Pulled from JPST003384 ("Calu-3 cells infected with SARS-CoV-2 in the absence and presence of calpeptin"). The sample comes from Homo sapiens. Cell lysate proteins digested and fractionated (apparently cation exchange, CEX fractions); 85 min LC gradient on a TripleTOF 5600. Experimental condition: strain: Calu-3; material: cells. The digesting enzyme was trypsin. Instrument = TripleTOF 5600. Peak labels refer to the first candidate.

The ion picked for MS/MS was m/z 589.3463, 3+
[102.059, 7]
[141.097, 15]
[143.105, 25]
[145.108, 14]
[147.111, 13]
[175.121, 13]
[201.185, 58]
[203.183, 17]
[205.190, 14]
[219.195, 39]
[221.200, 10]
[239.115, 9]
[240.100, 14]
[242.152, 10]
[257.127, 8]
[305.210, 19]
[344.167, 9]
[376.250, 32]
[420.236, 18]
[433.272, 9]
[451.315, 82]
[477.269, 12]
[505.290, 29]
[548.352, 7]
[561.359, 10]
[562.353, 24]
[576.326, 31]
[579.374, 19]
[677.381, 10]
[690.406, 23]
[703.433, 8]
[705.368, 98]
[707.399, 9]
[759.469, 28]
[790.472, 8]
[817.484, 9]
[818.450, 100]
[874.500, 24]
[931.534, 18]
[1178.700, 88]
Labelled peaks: 451.32: y1; 579.37: y2; 376.25: b1; 505.29: b2; 576.33: b3; 705.37: b4; 818.45: b5; 931.53: b6; 561.36: y2-H2O; 562.35: y2-NH3; 690.41: y3-NH3; 817.48: y4-H2O; 305.21: whole tag
Candidate: (itraq8)-AEAELLQQQK(itraq8)
Assignment confidence: near certain, 99%
Molecular formula: C63[13C]14H132N20[15N]2O24 | Theoretical neutral mass: 1765.0195 Da | Precursor mass error: -1.4 ppm | Cleavages seen: 8 of 9 | Taxon: Homo sapiens | Observed mass: 1765.017 Da